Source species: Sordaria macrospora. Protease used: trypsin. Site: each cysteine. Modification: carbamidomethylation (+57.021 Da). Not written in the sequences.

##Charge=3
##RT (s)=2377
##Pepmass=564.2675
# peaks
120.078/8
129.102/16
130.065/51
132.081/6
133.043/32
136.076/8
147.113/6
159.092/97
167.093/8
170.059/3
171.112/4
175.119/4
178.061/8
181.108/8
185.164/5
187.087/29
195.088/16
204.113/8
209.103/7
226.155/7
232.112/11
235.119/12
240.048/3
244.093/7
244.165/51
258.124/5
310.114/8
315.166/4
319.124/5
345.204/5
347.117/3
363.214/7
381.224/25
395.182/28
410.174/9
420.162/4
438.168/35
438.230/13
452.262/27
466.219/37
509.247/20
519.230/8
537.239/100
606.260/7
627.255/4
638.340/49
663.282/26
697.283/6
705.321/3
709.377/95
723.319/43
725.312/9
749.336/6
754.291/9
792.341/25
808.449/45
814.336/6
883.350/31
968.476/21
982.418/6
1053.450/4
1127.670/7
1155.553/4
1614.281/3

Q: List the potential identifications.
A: GHDGAVWCVAWAHPK - 99%

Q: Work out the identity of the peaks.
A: [(129.102, "y1-H2O"), (133.043, "Imm-C(cam)"), (147.113, "y1"), (159.092, "Imm-W"), (167.093, "a2"), (171.112, "int AV"), (181.108, "int AH-CO"), (195.088, "b2"), (209.103, "int AH"), (226.155, "y2-H2O"), (235.119, "int HP"), (244.093, "int DGA"), (244.165, "y2"), (258.124, "int AW"), (310.114, "b3"), (319.124, "int WC-CO"), (347.117, "int WC"), (363.214, "y3-H2O"), (381.224, "y3"), (395.182, "int WAH"), (410.174, "a5"), (420.162, "b5-H2O"), (438.168, "b5"), (452.262, "y4"), (466.219, "int AWAH"), (509.247, "a6"), (519.230, "b6-H2O"), (537.239, "b6"), (638.340, "y5"), (709.377, "y6"), (723.319, "b7"), (808.449, "y7"), (883.350, "b8"), (968.476, "y8"), (982.418, "b9"), (1053.450, "b10")]

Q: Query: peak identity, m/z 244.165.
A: m/z 244.165 is assigned as y2, that is, the last 2 residues (PK), charge 1+.

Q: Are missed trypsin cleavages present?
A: No.